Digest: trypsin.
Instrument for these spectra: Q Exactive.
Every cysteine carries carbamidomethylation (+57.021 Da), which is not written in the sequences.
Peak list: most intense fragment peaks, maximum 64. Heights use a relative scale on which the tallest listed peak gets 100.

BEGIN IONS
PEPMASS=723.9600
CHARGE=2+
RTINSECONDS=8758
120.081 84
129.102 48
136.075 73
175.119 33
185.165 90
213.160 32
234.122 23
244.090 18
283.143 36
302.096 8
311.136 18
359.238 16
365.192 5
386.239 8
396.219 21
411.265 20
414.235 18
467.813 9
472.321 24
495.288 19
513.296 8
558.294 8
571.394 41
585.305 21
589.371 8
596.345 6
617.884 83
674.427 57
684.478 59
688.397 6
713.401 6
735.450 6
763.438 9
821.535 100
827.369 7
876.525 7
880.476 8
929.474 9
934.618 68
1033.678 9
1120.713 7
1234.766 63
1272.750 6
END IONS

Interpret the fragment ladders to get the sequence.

Since the precursor at m/z 723.9600 has charge 2+, its neutral mass is 1445.905 Da.

y fragments, read from the C-terminus, starting with one water and one proton (19.018):
y1 175.119: +156.101 = R
y3 359.238: +184.119 = a gap, perhaps A + L/I
y4 472.321: +113.083 = L/I
y5 571.394: +99.073 = V
y6 684.478: +113.084 = L/I
y7 821.535: +137.057 = H
y8 934.618: +113.083 = L/I
y9 1033.678: +99.060 = V
y10 1120.713: +87.035 = S
y ion 1234.766: +114.053 = tentatively N, or G + G
What remains between the final y ion and the whole peptide (MH+)? 212.15 = a gap, perhaps L/I + V

Here is the b series, read from the N-terminus and starting from a proton (1.007):
b2 213.160: +212.153 = a gap, perhaps L/I + V
b ion 414.235: +201.075 = a gap, perhaps N + S
b ion 513.296: +99.061 = V
b ion 763.438: +250.142 = a gap, perhaps H + L/I
b ion 876.525: +113.087 = L/I

Result: [gap 212.153][gap 114.053]SVLHLVL[gap 184.119]R, incomplete where a mass is shown. Any L could be I.

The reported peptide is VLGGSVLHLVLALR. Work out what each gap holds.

Gap 212.153 -> VL (212.152)
Gap 114.053 -> GG (114.043)
Gap 184.119 -> AL (184.121)
The peptide's calculated mass is 1445.908 Da.

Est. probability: 0.99
Peaks accounted for: y1 +R at 175.119 | y3 +AL at 359.238 | y4 +L at 472.321 | y5 +V at 571.394 | y6 +L at 684.478 | y7 +H at 821.535 | y7++ at 411.265 | y8 +L at 934.618 | y8++ at 467.813 | y9 +V at 1033.678 | y10 +S at 1120.713 | y11++ +G at 589.371 | y12 +G at 1234.766 | y12++ at 617.884 | y13++ +L at 674.427 | b2 +VL at 213.160 | b5 +GGS at 414.235 | b6 +V at 513.296 | b8 +LH at 763.438 | b9 +L at 876.525 | b5-H2O at 396.219 | b6-H2O at 495.288 | a2 at 185.165 | a5 at 386.239 | a8 at 735.450